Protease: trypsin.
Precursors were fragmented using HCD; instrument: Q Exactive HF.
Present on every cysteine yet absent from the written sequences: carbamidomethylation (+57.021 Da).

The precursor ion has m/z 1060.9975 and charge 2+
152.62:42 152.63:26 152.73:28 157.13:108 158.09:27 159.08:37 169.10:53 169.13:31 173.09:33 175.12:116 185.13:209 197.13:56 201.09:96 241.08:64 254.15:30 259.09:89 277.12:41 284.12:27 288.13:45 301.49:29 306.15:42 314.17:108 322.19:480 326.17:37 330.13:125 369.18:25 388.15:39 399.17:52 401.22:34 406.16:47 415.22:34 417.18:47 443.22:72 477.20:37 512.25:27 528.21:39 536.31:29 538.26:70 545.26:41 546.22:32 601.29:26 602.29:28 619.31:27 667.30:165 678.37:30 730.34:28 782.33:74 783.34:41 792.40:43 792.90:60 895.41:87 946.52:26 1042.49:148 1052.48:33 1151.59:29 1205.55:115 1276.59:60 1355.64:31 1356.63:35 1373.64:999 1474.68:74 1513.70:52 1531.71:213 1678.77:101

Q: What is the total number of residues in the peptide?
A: It has 18 residues.

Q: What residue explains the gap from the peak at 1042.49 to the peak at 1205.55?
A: The observed gap, 163.06, agrees with the residue mass of tyrosine (Y), 163.06.

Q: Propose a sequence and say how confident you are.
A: LAEEFGTPAYFLDETDFR 99%

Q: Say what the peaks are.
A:
157.13,a2
158.09,y1-NH3
159.08,internal GT
169.10,internal PA
173.09,internal AE-CO
175.12,y1
185.13,b2
201.09,internal AE
277.12,internal EF
288.13,internal FGT-H2O
306.15,internal FGT
314.17,b3
322.19,y2
330.13,internal AEE
388.15,internal EEF-H2O
406.16,internal EEF
415.22,a4
443.22,b4
477.20,internal AEEF
538.26,y4
667.30,y5
730.34,b7-H2O
782.33,y6
895.41,y7
1042.49,y8
1052.48,precursor-NH3++
1205.55,y9
1276.59,y10
1355.64,y11-H2O
1356.63,y11-NH3
1373.64,y11
1474.68,y12
1513.70,y13-H2O
1531.71,y13
1678.77,y14

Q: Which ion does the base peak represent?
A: m/z 1373.64, ion y11, the last 11 residues (PAYFLDETDFR), charge 1+.

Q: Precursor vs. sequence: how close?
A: Calculated m/z 1060.9942 implies an error of +3.1 ppm.

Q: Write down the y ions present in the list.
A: y1, y2, y4, y5, y6, y7, y8, y9, y10, y11, y12, y13 and y14.

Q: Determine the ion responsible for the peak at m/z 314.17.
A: Ion b3 is the peak at m/z 314.17: the first 3 residues (LAE), charge 1+.